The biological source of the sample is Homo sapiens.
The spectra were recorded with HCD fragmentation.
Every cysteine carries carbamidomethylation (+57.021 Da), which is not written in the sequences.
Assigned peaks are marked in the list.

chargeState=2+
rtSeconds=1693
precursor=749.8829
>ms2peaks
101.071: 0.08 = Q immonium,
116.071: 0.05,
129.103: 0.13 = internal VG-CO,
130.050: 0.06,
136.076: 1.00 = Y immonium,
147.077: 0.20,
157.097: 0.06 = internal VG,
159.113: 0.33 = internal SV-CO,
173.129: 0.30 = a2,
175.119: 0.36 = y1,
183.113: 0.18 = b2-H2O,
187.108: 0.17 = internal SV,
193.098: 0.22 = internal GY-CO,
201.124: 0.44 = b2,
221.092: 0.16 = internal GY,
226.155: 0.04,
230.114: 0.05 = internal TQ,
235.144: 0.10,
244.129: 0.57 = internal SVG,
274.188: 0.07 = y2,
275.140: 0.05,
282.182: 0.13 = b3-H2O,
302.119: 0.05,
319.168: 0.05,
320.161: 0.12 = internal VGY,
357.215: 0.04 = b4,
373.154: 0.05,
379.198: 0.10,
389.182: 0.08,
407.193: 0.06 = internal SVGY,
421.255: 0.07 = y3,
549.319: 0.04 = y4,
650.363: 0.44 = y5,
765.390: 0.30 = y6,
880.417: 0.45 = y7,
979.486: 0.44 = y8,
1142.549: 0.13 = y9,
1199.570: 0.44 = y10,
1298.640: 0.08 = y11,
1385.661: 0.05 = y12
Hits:
* ISVGYVDDTQFVR	confident, 99%
Modifications: none
Monoisotopic mass: 1497.7464 Da
Precursor mass error: +3.3 ppm
Share of listed intensity explained: 89%
Bond coverage: 12 of 12
Observed mass: 1497.751 Da
Order not shown by the fragments: none